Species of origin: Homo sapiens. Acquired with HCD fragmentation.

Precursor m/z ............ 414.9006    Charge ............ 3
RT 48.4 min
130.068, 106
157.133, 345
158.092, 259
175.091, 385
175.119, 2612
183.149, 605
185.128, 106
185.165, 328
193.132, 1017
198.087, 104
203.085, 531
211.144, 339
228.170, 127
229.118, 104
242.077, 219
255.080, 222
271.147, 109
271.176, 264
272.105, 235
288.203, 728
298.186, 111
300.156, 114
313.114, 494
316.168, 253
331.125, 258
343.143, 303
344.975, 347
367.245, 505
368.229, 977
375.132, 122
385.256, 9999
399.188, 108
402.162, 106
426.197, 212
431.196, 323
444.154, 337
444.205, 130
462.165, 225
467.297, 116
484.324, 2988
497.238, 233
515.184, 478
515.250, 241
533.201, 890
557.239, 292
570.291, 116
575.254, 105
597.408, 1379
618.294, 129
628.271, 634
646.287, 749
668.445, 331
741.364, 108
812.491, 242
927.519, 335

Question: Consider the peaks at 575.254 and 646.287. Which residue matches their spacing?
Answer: They sit 71.033 apart, and that matches alanine (A) (residue mass 71.037).

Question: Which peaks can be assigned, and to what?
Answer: {"175.12": "y1", "288.20": "y2", "385.26": "y3", "193.13": "y3^2", "484.32": "y4", "597.41": "y5", "668.45": "y6", "812.49": "y8", "927.52": "y9", "203.09": "b2", "316.17": "b3", "431.20": "b4", "575.25": "b6", "646.29": "b7", "158.09": "y1-NH3", "271.18": "y2-NH3", "367.25": "y3-H2O", "368.23": "y3-NH3", "467.30": "y4-NH3", "557.24": "b6-H2O", "628.27": "b7-H2O", "741.36": "b8-H2O", "175.09": "a2", "618.29": "a7", "157.13": "int(AI-CO)", "183.15": "int(PL-CO)", "185.13": "int(AI)", "211.14": "int(PL)", "229.12": "int(ID)", "300.16": "int(AID)", "331.13": "int(DGSA)"}

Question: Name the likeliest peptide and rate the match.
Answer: {"MAIDGSALVPLR": "99%"}